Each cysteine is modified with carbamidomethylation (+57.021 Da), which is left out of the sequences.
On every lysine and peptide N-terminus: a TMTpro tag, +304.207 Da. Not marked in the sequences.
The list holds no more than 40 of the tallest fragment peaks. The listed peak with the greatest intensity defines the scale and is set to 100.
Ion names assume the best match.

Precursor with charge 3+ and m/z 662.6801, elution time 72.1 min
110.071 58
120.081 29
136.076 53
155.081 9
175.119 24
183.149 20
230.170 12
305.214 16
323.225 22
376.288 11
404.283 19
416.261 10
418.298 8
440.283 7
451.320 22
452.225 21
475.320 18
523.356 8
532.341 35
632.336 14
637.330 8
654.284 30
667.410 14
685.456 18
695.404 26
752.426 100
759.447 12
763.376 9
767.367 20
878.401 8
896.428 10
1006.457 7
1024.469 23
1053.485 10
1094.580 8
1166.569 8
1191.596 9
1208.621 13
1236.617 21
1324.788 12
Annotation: 175.12 [y1 +R] | 452.23 [y3 +YN] | 654.28 [y5 +SD] | 767.37 [y6 +L] | 1024.47 [y8 +EQ] | 404.28 [b1 +V] | 475.32 [b2 +A] | 532.34 [b3 +G] | 695.40 [b4 +Y] | 752.43 [b5 +G] | 878.40 [y7-NH3] | 1006.46 [y8-H2O] | 376.29 [a1] | 667.41 [a4] | 155.08 [int. GP] | 136.08 [imm. Y] | 305.21 [tag ion]
Call: VAGYGPIEQLSDYNR - 99%
Molecular formula: C82[13C]7H137N21[15N]2O28
Calculated monoisotopic mass: 1985.0179 Da
Bond coverage: 10 of 14
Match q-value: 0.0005
Species: Rattus norvegicus
Order not fixed by the main ion series: P6-I7, E8-Q9, S11-D12, Y13-N14

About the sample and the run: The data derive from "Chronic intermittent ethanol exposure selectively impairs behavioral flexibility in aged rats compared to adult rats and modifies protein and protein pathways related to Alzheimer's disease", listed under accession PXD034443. Biological source: Rattus norvegicus. Conditions of this sample: material: hippocampus; time: young adult (8 weeks old at start); tmt mix: ethanol gavage and water gavage rats; fraction: 24. The proteins were cleaved with trypsin. For these measurements the instrument was Q Exactive HF.